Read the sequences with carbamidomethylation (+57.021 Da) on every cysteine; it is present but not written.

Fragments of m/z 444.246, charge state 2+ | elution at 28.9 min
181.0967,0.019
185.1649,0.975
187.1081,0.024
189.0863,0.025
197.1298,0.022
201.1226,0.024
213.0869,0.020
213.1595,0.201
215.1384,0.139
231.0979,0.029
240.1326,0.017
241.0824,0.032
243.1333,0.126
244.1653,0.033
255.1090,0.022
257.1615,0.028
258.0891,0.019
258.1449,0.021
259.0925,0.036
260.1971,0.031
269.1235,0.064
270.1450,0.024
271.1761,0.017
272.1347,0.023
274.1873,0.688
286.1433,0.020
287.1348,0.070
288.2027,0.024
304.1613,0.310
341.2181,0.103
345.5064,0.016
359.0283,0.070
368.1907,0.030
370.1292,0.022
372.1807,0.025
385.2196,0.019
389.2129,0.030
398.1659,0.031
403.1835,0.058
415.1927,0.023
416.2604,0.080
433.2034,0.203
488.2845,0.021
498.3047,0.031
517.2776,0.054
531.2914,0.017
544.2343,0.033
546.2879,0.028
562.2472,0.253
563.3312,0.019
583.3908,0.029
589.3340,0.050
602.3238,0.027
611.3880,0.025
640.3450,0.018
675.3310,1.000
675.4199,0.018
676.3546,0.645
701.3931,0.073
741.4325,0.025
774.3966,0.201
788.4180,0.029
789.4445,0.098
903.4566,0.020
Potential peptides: {"LVLEEER": "secure"}
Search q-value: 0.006; Protein: Trichohyalin-plectin-homology domain-containing protein (LMXM_36_4910, E9ATS5); Taxon: Leishmania mexicana; Neutral mass: 886.477 Da; Order taken from the database: E6-R7
Fragment ions: a2 185.16, b2 213.16, int(LE-CO) 215.14, int(EE-CO) 231.10, int(EE-H2O) 241.08, int(LE) 243.13, int(EE) 259.09, y2-NH3 287.13, y2 304.16, y3-H2O 415.19, y3 433.20, y4-H2O 544.23, y4 562.25, y5 675.33, y6 774.40
Apparently also in the isolation window: VLSTVDVR/2 at m/z 444.76, with y2 274.19, y3 389.21, y4 488.28, y5 589.33, y7 789.44

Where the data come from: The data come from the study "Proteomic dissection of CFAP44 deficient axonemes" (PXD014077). In terms of species, the sample is from Leishmania mexicana MHOM/GT/2001/U1103. Conditions of this sample: strain: MHOM/GT/2001/U1103 Cas9 T7; material: flagellar skeletons (axonemes) of promastigotes; genotype: parental (Cas9 T7); extract: detergent- and salt-insoluble flagellar skeleton fraction. Digest: trypsin. These are HCD spectra acquired on Q Exactive.